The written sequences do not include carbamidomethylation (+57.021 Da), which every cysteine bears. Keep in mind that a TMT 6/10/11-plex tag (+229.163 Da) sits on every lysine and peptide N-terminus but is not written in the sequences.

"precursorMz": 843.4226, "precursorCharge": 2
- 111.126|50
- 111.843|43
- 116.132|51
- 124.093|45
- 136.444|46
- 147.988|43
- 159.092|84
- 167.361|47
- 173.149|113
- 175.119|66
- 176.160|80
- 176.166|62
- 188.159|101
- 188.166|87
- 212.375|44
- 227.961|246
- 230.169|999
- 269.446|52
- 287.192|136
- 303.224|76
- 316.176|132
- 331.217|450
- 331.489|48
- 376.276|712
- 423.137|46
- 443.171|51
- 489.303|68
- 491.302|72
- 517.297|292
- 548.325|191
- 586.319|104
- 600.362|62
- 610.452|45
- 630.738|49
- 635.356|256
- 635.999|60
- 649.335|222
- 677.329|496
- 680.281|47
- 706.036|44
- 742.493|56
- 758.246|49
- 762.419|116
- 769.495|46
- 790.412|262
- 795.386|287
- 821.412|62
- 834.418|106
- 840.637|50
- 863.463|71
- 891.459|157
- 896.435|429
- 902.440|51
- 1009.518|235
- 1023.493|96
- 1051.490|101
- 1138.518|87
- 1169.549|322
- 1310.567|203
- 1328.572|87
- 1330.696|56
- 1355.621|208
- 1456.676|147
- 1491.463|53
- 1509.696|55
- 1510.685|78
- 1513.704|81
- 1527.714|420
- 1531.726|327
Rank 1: TWCLTCSGDK
Probability correct: 99%
Formula: C66[13C]8H118N16[15N]2O22S2 | Calculated mass: 1684.8319 Da | Explained intensity: 65% | Backbone bonds with an ion: 9 of 9
Peak labels: 159.092 (imm(W)), 230.169 (whole tag), 303.224 (a1+), 331.217 (b1+), 376.276 (y1+), 489.303 (a2+), 491.302 (y2+), 517.297 (b2+), 548.325 (y3+), 635.356 (y4+), 649.335 (a3+), 677.329 (b3+), 762.419 (a4+), 790.412 (b4+), 795.386 (y5+), 834.418 (prec-H2O++), 863.463 (a5+), 891.459 (b5+), 896.435 (y6+), 1009.518 (y7+), 1023.493 (a6+), 1051.490 (b6+), 1138.518 (b7+), 1169.549 (y8+), 1310.567 (b9+), 1355.621 (y9+)

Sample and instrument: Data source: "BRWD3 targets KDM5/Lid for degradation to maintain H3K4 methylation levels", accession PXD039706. Sample origin: Drosophila melanogaster. Experimental condition: material: embryos; time: 18-24 h after egg laying; extract: anti-HA immunoprecipitation; mixed conditions: BRWD3-HA IP and Oregon-R control IP, 3 replicates each. Protein cleavage by trypsin. Instrument: Orbitrap Fusion; fragmentation: HCD.